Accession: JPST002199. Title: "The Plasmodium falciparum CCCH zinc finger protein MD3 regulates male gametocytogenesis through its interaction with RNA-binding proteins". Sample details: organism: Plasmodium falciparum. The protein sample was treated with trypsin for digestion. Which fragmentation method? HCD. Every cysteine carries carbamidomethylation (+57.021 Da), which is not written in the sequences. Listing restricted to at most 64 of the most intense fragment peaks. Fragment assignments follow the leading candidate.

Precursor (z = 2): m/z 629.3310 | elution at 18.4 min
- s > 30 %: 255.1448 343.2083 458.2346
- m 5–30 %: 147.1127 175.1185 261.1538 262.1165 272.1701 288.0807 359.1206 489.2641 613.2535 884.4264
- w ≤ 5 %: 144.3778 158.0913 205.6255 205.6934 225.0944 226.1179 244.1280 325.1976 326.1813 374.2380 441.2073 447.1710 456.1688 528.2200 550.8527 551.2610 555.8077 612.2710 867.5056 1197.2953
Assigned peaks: 147.1127 -> y1; 244.1280 -> y2-NH3; 261.1538 -> y2; 262.1165 -> b2; 374.2380 -> y3; 489.2641 -> y4; 528.2200 -> b4; 555.8077 -> y9 2+; 867.5056 -> y7; 884.4264 -> b7
ID: FNEHKIDINK (prob. 90%)
Molecular formula: C56H88N16O17; Calculated mass: 1256.6513 Da; Bonds covered: 8 of 9; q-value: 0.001; Order not fixed by the main ion series: K5-I6